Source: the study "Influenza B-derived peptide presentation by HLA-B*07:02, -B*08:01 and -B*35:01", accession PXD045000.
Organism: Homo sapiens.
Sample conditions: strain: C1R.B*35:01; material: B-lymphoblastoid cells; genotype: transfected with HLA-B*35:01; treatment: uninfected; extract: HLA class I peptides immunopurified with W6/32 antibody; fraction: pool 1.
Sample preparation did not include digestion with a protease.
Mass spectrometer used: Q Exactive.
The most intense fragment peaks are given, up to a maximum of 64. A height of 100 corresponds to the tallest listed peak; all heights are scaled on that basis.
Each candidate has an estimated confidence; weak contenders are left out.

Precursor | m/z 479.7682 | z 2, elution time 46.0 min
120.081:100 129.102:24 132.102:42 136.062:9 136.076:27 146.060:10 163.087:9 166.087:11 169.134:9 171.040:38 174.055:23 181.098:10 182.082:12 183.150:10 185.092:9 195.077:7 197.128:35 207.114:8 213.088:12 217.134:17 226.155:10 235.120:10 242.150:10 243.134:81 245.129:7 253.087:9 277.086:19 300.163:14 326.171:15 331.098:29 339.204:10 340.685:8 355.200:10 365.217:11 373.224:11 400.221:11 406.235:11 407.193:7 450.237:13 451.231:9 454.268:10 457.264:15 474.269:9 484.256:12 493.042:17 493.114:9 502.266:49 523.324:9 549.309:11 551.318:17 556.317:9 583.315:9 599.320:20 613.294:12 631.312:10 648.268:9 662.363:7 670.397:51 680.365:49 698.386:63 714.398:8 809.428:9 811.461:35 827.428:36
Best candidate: FPKEPVEL
Reliability: near certain
Modified residues: none | Formula: C46H71N9O13 | Mass error: +4.9 ppm | Share of listed intensity explained: 61% | Cleavages seen: 7 of 7 | Protein's organism: Homo sapiens | Neutral mass: 957.522 Da | Residues the ladder does not order: none
Assigned peaks:
  120.081 immonium F
  132.102 y1
  169.134 int. PV-CO
  197.128 int. PV
  217.134 a2
  226.155 int. PK
  243.134 y2-H2O
  245.129 b2
  300.163 b5 2+
  326.171 int. EPV
  355.200 int. PKE
  373.224 b3
  406.235 y7 2+
  454.268 int. KEPV
  457.264 y4
  474.269 a4
  484.256 b4-H2O
  502.266 b4
  551.318 int. PKEPV
  599.320 b5
  670.397 a6
  680.365 int. PKEPVE
  698.386 b6
  714.398 y6
  809.428 b7-H2O
  811.461 y7
  827.428 b7